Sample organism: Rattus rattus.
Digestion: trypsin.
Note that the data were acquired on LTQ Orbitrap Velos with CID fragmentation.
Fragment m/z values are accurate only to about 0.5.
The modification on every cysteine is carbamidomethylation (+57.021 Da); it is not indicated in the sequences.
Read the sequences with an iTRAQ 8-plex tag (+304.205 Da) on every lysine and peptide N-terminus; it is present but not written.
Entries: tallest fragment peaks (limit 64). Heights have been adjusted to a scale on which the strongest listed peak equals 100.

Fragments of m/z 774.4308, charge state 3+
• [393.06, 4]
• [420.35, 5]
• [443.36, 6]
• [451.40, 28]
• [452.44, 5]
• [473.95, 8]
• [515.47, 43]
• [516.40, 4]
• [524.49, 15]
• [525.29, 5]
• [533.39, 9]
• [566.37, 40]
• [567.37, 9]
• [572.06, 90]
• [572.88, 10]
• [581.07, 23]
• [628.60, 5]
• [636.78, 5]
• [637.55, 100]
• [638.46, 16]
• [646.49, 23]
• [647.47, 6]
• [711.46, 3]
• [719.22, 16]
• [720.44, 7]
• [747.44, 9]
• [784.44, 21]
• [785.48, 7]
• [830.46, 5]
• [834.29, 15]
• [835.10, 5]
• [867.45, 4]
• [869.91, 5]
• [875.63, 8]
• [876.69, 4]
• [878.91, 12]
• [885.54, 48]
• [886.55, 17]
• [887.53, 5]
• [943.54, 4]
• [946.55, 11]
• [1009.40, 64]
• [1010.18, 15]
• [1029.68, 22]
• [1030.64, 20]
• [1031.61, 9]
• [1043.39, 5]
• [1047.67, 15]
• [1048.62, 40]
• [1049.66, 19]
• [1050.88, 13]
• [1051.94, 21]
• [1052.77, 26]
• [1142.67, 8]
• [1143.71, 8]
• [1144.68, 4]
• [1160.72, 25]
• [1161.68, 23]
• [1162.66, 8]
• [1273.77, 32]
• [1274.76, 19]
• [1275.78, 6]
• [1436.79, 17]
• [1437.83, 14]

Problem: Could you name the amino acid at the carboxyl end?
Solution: Lysine, i.e. K.

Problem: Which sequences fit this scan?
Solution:
  DLITQATLLYTM[+15.9949]ADK (confidence 0.99)

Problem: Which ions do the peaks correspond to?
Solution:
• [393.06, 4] [n/a]
• [420.35, 5] [b1]
• [443.36, 6] [y5++]
• [451.40, 28] [y1]
• [452.44, 5] [y1 isotope]
• [473.95, 8] [b6++]
• [515.47, 43] [b7-H2O++]
• [516.40, 4] [n/a]
• [524.49, 15] [b7++]
• [525.29, 5] [n/a]
• [533.39, 9] [b2]
• [566.37, 40] [y2]
• [567.37, 9] [y2 isotope]
• [572.06, 90] [b8-H2O++]
• [572.88, 10] [n/a]
• [581.07, 23] [b8++]
• [628.60, 5] [n/a]
• [636.78, 5] [n/a]
• [637.55, 100] [b9++ or y3]
• [638.46, 16] [n/a]
• [646.49, 23] [b3]
• [647.47, 6] [b3 isotope]
• [711.46, 3] [n/a]
• [719.22, 16] [b10++]
• [720.44, 7] [n/a]
• [747.44, 9] [b4]
• [784.44, 21] [y4]
• [785.48, 7] [y4 isotope]
• [830.46, 5] [n/a]
• [834.29, 15] [b12-H2O++]
• [835.10, 5] [n/a]
• [867.45, 4] [y5-H2O]
• [869.91, 5] [n/a]
• [875.63, 8] [b5]
• [876.69, 4] [b5 isotope]
• [878.91, 12] [b13++]
• [885.54, 48] [y5]
• [886.55, 17] [y5 isotope]
• [887.53, 5] [n/a]
• [943.54, 4] [n/a]
• [946.55, 11] [b6]
• [1009.40, 64] [n/a]
• [1010.18, 15] [n/a]
• [1029.68, 22] [b7-H2O]
• [1030.64, 20] [n/a]
• [1031.61, 9] [n/a]
• [1043.39, 5] [n/a]
• [1047.67, 15] [b7]
• [1048.62, 40] [y6]
• [1049.66, 19] [y6 isotope]
• [1050.88, 13] [n/a]
• [1051.94, 21] [n/a]
• [1052.77, 26] [n/a]
• [1142.67, 8] [n/a]
• [1143.71, 8] [n/a]
• [1144.68, 4] [n/a]
• [1160.72, 25] [b8]
• [1161.68, 23] [n/a]
• [1162.66, 8] [n/a]
• [1273.77, 32] [b9]
• [1274.76, 19] [n/a]
• [1275.78, 6] [n/a]
• [1436.79, 17] [b10]
• [1437.83, 14] [b10 isotope]